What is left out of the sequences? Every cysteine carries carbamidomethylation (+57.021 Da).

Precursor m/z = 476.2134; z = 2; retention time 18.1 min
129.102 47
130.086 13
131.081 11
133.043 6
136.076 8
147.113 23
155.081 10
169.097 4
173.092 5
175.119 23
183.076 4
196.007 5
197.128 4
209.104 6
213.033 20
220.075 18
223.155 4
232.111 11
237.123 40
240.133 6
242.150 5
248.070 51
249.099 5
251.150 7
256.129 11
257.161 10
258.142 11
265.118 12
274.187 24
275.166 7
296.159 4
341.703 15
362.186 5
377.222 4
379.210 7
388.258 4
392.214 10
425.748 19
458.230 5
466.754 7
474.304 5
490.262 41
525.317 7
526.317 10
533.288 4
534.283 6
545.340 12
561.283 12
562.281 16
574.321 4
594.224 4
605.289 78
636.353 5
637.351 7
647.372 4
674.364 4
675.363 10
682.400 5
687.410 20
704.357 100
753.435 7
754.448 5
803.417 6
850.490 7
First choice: SCVDSEVR, probability 0.99
Formula: C36H62N12O16S
Calculated mass: 950.4127 Da
Intensity explained: 45%
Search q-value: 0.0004
Protein match: Fibronectin type-III domain-containing protein (LOC127363400, A0A8P4KS62)
Protein's organism: Dicentrarchus labrax
Precursor neutral mass: 950.412 Da
Ion assignments: imm(C(cam)) (133.04), y1 (175.12), a2 (220.08), y4-NH3²⁺ (237.12), b2 (248.07), y2-NH3 (257.16), y2 (274.19), y4 (490.26), y5 (605.29), y6 (704.36)
Probably mixed in: VPAHAVVTR, charge 2, m/z 475.28; its peaks: b2 (197.13), y4 (474.30), y5 (545.34), y6 (682.40), y7 (753.44), y8 (850.49)

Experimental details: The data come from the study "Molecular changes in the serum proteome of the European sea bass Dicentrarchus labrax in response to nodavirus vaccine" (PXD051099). The biological material was derived from Dicentrarchus labrax. The study characterises the serum proteome of European sea bass by shotgun proteomics and compares serum from fish vaccinated against red-spotted grouper nervous necrosis nodavirus (RGNNV) with serum from unvaccinated fish. The sample: material: blood serum. Proteolysis was carried out with trypsin. The data come from Orbitrap Exploris 480.